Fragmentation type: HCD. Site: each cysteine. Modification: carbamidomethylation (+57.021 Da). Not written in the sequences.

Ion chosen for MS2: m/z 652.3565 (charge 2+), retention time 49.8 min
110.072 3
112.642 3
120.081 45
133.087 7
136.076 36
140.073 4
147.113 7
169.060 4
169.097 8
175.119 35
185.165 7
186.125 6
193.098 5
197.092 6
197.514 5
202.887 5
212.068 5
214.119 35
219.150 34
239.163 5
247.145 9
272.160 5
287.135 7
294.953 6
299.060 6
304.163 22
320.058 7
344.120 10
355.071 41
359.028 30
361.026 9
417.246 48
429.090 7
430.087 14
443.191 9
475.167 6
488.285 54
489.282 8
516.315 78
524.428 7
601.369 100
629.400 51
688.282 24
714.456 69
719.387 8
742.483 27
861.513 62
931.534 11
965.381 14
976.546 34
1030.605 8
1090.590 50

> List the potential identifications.
VNNDFILAIER
Reliability: 99%

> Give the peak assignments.
120.081 → imm. F
175.119 → y1
186.125 → a2
197.092 → b2-17
214.119 → b2
287.135 → y2-17
304.163 → y2
344.120 → internal-NND
417.246 → y3
443.191 → b4
488.285 → y4
601.369 → y5
714.456 → y6
861.513 → y7
976.546 → y8
1090.590 → y9

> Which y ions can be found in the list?
y1, y2, y3, y4, y5, y6, y7, y8 and y9.

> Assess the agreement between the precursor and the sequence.
The calculated m/z is 652.3539, so the error is +4.0 ppm.

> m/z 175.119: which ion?
At m/z 175.119 the ion is y1, which denotes the last residue (R), charge 1+.